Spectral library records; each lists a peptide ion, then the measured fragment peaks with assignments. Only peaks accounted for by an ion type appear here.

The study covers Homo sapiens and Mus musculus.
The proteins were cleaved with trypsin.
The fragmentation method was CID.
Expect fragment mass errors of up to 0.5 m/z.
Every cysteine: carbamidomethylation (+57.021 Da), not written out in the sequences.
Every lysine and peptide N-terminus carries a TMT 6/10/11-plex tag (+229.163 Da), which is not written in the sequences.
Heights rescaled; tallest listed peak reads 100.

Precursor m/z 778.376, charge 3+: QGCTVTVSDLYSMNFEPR
<pre>
272.10 | 49.9 = y2+
401.04 | 17.0 = y3+
488.29 | 10.9 = b7++
548.05 | 9.7 = y4+
580.12 | 9.5 = b9-H2O++
589.12 | 11.9 = b9++
645.46 | 41.3 = b10++
662.17 | 23.5 = y5+
676.08 | 10.4 = b4+
727.32 | 55.1 = b11++
761.96 | 48.0 = b12-H2O++
793.29 | 16.7 = y6+
827.19 | 8.1 = b13-H2O++
836.52 | 6.4 = b13++
876.38 | 6.8 = b6+
880.32 | 46.2 = y7+
881.26 | 10.0 = y7+ iso1
966.80 | 100.0 = b15++
1031.47 | 44.2 = b16++
1043.32 | 21.0 = y8+
1177.31 | 8.6 = b9+
</pre>
Match probability: 99%

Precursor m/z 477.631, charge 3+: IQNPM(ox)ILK
<pre>
376.15 | 57.6 = y1+
377.30 | 8.3 = y1+ iso1
415.28 | 100.0 = b5++
423.79 | 91.3 = y5++
489.16 | 69.7 = y2+
490.24 | 12.4 = y2+ iso1
528.47 | 75.7 = b7++
585.25 | 60.9 = b3+
586.38 | 12.6 = b3+ iso1
602.30 | 21.4 = y3+
603.40 | 5.1 = y3+ iso1
829.54 | 28.2 = b5+ or y5-NH3+
</pre>
Match probability: 85%

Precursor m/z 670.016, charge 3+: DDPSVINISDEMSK
<pre>
376.11 | 40.5 = y1+
463.12 | 43.0 = y2+
485.59 | 5.1 = b7++
542.50 | 44.9 = b8++
594.16 | 14.4 = y3+
595.17 | 7.0 = y3+ iso1
664.22 | 16.7 = parent-H2O+++
708.28 | 75.1 = b11++
723.26 | 5.8 = y4+
743.33 | 17.6 = b5+
744.35 | 8.6 = b5+ iso1
773.71 | 80.4 = b12++
808.31 | 9.2 = b13-H2O++ or b13-NH3++
817.28 | 100.0 = b13++
856.27 | 11.6 = b6+
907.28 | 3.7 = y6-H2O+
908.21 | 2.6 = y6-H2O+ iso1
925.37 | 11.2 = y6+
926.32 | 6.7 = y6+ iso1
1083.41 | 10.5 = b8+
1153.47 | 2.2 = b9-NH3+
</pre>
Match probability: 99%